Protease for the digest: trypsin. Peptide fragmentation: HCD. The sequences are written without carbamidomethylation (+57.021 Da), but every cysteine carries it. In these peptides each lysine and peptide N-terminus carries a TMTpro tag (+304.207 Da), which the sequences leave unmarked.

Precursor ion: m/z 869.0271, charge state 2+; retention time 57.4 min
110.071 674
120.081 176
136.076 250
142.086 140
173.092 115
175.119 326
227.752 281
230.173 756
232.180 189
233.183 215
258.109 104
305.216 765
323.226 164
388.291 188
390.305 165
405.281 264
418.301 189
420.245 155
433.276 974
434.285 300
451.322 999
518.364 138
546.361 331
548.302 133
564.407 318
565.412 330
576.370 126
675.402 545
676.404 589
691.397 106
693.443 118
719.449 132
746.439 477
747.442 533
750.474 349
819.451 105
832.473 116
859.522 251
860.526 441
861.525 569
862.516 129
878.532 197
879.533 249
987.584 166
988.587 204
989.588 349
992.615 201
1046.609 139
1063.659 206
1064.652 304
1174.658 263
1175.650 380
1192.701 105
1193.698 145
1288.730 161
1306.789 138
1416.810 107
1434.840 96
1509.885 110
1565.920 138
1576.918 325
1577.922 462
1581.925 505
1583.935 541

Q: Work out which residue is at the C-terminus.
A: K, that is, lysine.

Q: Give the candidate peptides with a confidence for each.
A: QIEALQGELK
Est. probability: 99%

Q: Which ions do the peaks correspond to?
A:
451.322 y1
564.407 y2
693.443 y3
750.474 y4
878.532 y5
433.276 b1
546.361 b2
675.402 b3
746.439 b4
859.522 b5
987.584 b6
1174.658 y8-NH3
405.281 a1
518.364 a2
305.216 whole tag
988.587 b6 M+1

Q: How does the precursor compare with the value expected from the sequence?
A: From the calculated m/z, 869.0237, an error of +3.9 ppm follows.

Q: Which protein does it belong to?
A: Early endosome antigen 1 (EEA1, Q15075), residues 974 to 983.